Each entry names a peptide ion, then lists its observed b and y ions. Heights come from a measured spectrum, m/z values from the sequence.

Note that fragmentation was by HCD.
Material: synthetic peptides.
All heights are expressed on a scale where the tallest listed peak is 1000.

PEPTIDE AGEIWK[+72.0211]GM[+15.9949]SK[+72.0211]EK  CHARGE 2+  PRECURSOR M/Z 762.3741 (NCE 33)
<pre>
767.36 1000 y6
258.11 953 b3
1153.56 546 y8
967.48 534 y7
129.07 230 b2
371.19 215 b4
577.28 184 y8++
563.30 179 y4
147.11 139 y1
557.27 111 b5
476.27 102 y3
757.39 101 b6
710.34 81 y5
698.34 80 y10++
1266.64 67 y9
276.16 60 y2
384.18 25 y6++
</pre>

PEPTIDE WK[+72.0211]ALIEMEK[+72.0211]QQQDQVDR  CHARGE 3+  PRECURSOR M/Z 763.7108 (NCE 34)
<pre>
888.42 1000 y7
175.12 974 y1
760.36 900 y6
1016.48 796 y8
632.30 737 y5
517.27 667 y4
458.24 591 b3
290.15 550 y2
387.20 541 b2
571.32 451 b4
1216.59 378 y9
389.21 333 y3
684.41 288 b5
813.45 285 b6
1073.53 261 b8
944.49 175 b7
1345.63 138 y10
1273.65 50 b9
1476.67 43 y11
</pre>

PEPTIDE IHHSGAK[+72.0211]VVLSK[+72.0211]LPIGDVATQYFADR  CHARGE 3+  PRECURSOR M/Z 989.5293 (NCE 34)
<pre>
1452.71 1000 y13
1242.57 460 y11
902.48 281 b8
971.46 268 y8
1001.55 266 b9
1070.53 224 y9
175.12 206 y1
1114.64 198 b10
803.42 178 b7
1201.67 176 b11
501.28 167 b9++
701.40 153 b12++
451.75 144 b8++
1514.87 129 b13
1355.66 129 y12
726.86 125 y13++
900.42 112 y7
1401.78 102 b12
290.15 98 y2
402.21 97 b7++
1185.55 71 y10
671.31 70 y5
508.25 65 y4
251.15 63 b2
1565.80 54 y14
388.21 43 b3
557.82 43 b10++
799.37 42 y6
603.30 38 b6
181.10 25 y3++
</pre>